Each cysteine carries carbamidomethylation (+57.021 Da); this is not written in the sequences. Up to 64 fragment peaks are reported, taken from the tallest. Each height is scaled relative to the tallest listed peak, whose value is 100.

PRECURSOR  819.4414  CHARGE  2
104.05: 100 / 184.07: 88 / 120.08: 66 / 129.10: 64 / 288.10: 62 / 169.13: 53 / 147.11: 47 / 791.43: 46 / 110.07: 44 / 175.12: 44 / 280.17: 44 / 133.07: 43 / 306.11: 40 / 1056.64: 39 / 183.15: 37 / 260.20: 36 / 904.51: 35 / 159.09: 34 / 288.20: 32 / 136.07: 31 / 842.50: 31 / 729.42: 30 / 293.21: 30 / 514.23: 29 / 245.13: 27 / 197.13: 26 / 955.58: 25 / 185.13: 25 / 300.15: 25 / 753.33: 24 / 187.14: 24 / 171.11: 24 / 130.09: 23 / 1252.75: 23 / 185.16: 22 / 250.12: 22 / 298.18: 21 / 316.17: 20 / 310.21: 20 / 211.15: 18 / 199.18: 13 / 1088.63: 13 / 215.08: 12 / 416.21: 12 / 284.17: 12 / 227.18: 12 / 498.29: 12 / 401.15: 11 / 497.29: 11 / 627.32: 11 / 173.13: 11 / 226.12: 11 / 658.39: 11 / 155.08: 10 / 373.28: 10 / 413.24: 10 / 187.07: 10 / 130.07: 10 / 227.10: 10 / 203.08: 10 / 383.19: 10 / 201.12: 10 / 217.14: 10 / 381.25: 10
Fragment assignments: 104.05 immonium M, 129.10 y1-H2O, 130.09 y1-NH3, 147.11 y1, 260.20 y2, 288.10 b3-H2O, 300.15 internal LGE, 306.11 b3, 373.28 y3, 413.24 internal LLGE, 791.43 y7, 904.51 y8, 1088.63 y10
Proposed sequence: SSMLMALLGEMTILK (0.99)
Mods: none | Share of listed intensity explained: 29% | Protein: ATP-dependent bile acid permease (NCU03591, Q7S770) | Residues: 746-760 | Protein's organism: Neurospora crassa | Measured neutral mass: 1636.868 Da

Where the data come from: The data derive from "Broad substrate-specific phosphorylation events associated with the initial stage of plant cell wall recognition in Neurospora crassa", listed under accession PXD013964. organism=Neurospora crassa. Experimental condition: strain: FGSC 2489; genotype: wild type; medium: Vogel's salts, pre-grown on 2% sucrose; treatment: glucomannodextrins; dose: 2 mM; time: 2 minute. Digestion protease: trypsin. Measured on Q Exactive.